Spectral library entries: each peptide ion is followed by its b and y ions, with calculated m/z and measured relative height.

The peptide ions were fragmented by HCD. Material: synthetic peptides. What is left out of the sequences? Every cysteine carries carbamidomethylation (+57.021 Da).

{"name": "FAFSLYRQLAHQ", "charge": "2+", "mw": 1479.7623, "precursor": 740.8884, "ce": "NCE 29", "peakList": [[147.076,263,"y1"],[219.113,287,"b2"],[284.135,870,"y2"],[355.172,281,"y3"],[366.181,71,"b3"],[453.213,54,"b4"],[458.243,11,"y7++"],[468.257,49,"y4"],[507.264,43,"b8++"],[514.785,25,"y8++"],[558.301,122,"y9++"],[563.806,52,"b9++"],[566.297,22,"b5"],[596.315,31,"y5"],[599.324,33,"b10++"],[631.836,362,"y10++"],[667.354,165,"y11++"],[667.854,651,"b11++"],[729.361,7,"b6"],[752.416,120,"y6"],[885.462,73,"b7"],[915.480,209,"y7"],[1013.520,79,"b8"],[1028.564,93,"y8"],[1115.596,189,"y9"],[1126.604,224,"b9"],[1197.641,999,"b10"],[1262.664,118,"y10"],[1333.701,20,"y11"],[1334.700,140,"b11"]]}

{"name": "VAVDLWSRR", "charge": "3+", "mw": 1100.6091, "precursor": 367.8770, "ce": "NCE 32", "peakList": [[166.114,3,"y2++"],[171.113,257,"b2"],[175.119,314,"y1"],[209.630,10,"y3++"],[302.669,73,"y4++"],[331.220,17,"y2"],[359.211,999,"y5++"],[385.208,5,"b4"],[416.725,256,"y6++"],[418.252,82,"y3"],[466.259,450,"y7++"],[501.778,838,"y8++"],[604.331,83,"y4"],[717.415,27,"y5"],[832.442,45,"y6"]]}

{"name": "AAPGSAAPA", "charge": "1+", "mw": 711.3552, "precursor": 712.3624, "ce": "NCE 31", "peakList": [[187.108,363,"y2"],[258.145,260,"y3"],[384.188,999,"b5"],[455.225,382,"b6"],[526.262,504,"b7"],[570.288,436,"y7"]]}

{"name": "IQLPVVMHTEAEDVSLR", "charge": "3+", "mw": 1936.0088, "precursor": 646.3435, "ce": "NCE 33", "peakList": [[175.119,105,"y1"],[242.150,999,"b2"],[288.203,17,"y2"],[355.234,116,"b3"],[375.235,35,"y3"],[474.303,194,"y4"],[578.783,159,"y10++"],[589.330,42,"y5"],[644.304,72,"y11++"],[693.838,128,"y12++"],[718.373,58,"y6"],[743.372,75,"y13++"],[789.410,97,"y7"],[791.898,616,"y14++"],[825.414,10,"b15++"],[848.440,304,"y15++"],[912.470,26,"y16++"],[918.453,119,"y8"],[1019.500,248,"y9"],[1156.559,223,"y10"],[1287.600,135,"y11"],[1386.668,49,"y12"],[1485.737,14,"y13"],[1582.789,10,"y14"]]}

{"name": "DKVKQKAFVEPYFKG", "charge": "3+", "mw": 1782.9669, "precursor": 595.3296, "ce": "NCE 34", "peakList": [[204.134,874,"y2"],[244.129,556,"b2"],[306.163,223,"y5++"],[343.198,439,"b3"],[351.203,474,"y3"],[364.227,109,"b6++"],[399.745,242,"b7++"],[471.293,82,"b4"],[473.279,268,"b8++"],[514.266,119,"y4"],[522.814,260,"b9++"],[587.335,374,"b10++"],[593.319,50,"y10++"],[599.351,92,"b5"],[611.319,999,"y5"],[635.861,270,"b11++"],[657.348,18,"y11++"],[717.393,262,"b12++"],[721.396,161,"y12++"],[727.446,68,"b6"],[740.361,213,"y6"],[770.930,160,"y13++"],[790.927,129,"b13++"],[798.483,73,"b7"],[839.430,169,"y7"],[945.552,61,"b8"],[986.498,153,"y8"],[1044.620,53,"b9"],[1057.535,81,"y9"],[1173.663,109,"b10"],[1185.630,24,"y10"]]}

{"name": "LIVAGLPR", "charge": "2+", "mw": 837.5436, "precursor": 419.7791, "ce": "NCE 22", "peakList": [[175.119,3,"y1"],[227.175,585,"b2"],[257.161,2,"y5++"],[272.172,28,"y2"],[306.695,144,"y6++"],[326.244,122,"b3"],[363.237,20,"y7++"],[385.256,18,"y3"],[397.281,32,"b4"],[442.277,285,"y4"],[454.302,6,"b5"],[513.314,413,"y5"],[567.386,3,"b6"],[612.383,999,"y6"],[725.467,24,"y7"]]}

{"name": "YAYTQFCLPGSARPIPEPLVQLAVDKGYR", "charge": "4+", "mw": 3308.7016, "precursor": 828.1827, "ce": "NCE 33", "peakList": [[175.119,246,"y1"],[235.108,689,"b2"],[338.182,56,"y2"],[369.201,44,"y6++"],[395.204,101,"y3"],[398.171,146,"b3"],[461.261,95,"y8++"],[499.219,75,"b4"],[523.299,381,"y4"],[525.291,96,"y9++"],[574.825,115,"y10++"],[627.277,47,"b5"],[638.326,221,"y5"],[679.893,293,"y12++"],[737.394,301,"y6"],[755.090,469,"y21+++"],[792.785,125,"y22+++"],[792.941,96,"y14++"],[808.431,548,"y7"],[846.128,84,"y23+++"],[895.151,170,"y24+++"],[921.515,304,"y8"],[972.509,120,"b26+++"],[1049.574,328,"y9"],[1083.605,86,"y20++"],[1132.131,999,"y21++"],[1148.642,124,"y10"],[1188.674,237,"y22++"],[1268.689,173,"y23++"],[1342.223,86,"y24++"]]}

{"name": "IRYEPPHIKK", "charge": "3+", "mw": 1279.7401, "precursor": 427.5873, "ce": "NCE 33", "peakList": [[147.113,129,"y1"],[217.132,5,"b3++"],[263.179,13,"y4++"],[270.192,131,"b2"],[275.208,126,"y2"],[281.653,103,"b4++"],[311.705,41,"y5++"],[330.179,308,"b5++"],[360.232,82,"y6++"],[378.706,86,"b6++"],[388.292,110,"y3"],[447.235,231,"b7++"],[503.777,27,"b8++"],[506.285,3,"y8++"],[525.351,125,"y4"],[562.298,999,"b4"],[567.825,33,"b9++"],[584.335,5,"y9++"],[622.404,157,"y5"],[659.351,244,"b5"],[719.456,44,"y6"],[756.404,22,"b6"],[893.463,80,"b7"],[1006.547,12,"b8"]]}